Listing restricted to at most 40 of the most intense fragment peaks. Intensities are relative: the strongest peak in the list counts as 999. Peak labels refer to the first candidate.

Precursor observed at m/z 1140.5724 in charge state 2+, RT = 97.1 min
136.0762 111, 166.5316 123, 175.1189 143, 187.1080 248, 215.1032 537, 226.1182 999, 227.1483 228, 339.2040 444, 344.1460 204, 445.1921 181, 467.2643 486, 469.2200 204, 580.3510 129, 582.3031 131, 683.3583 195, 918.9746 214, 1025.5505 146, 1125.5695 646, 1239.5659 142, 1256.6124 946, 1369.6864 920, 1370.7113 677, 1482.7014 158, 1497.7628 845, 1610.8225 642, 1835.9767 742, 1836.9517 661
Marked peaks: 175.1189 = y1, 469.2200 = y3, 582.3031 = y4, 683.3583 = y5, 1125.5695 = y9, 1369.6864 = y11, 1497.7628 = y12, 1610.8225 = y13, 1835.9767 = y15, 215.1032 = b2, 344.1460 = b3, 445.1921 = b4, 1256.6124 = b11, 1239.5659 = y10-17, 187.1080 = a2, 226.1182 = int. PQ, 339.2040 = int. PQL, 467.2643 = int. PQLQ, 136.0762 = immonium Y
Best match: DVETPQLQIMTNNLTLMYR
Reliability: very likely
Also possible: -
Modified residues: none | Theoretical neutral mass: 2279.1290 Da | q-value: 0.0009 | Taxon: Solanum lycopersicum | Order not fixed by the main ion series: D1-V2, P5-Q6, I9-M10, N12-L14, M17-Y18

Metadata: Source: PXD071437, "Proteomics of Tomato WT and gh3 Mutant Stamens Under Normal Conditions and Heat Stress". The sample was obtained from Solanum lycopersicum. The sample: strain: Micro-Tom; material: stamens from 10 mm floral buds. For digestion, trypsin was used. Recorded on Q Exactive.